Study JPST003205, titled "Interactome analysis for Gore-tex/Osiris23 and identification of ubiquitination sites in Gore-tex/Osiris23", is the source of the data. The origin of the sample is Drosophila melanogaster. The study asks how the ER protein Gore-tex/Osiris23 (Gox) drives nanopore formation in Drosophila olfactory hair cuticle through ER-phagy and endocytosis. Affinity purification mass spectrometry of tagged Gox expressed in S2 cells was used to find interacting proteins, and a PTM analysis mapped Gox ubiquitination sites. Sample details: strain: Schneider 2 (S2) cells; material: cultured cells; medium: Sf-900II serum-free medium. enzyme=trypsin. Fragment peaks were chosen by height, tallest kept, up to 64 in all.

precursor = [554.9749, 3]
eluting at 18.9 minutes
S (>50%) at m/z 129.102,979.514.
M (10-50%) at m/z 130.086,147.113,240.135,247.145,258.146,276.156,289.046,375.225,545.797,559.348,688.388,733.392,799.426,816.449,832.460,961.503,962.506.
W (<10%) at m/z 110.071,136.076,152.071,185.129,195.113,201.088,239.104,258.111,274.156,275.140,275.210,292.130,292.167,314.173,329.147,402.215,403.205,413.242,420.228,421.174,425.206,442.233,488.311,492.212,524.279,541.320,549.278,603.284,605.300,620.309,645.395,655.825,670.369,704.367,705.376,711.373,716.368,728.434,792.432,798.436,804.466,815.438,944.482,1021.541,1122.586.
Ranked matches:
1. KLAEVTTQM[Oxidation]QEIKK, 90%
PTMs: oxidation on M9
Formula: C71H127N19O24S
Mass error: +0.4 ppm
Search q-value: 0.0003
Neutral mass: 1661.903 Da
Identified fragments:
147.113  y(1)
275.210  y(2)
645.395  y(5)
792.432  y(6)
1021.541  y(8)
1122.586  y(9)
711.373  y(12)^2+
129.102  y(1)-18
130.086  y(1)-17
728.434  y(6)-64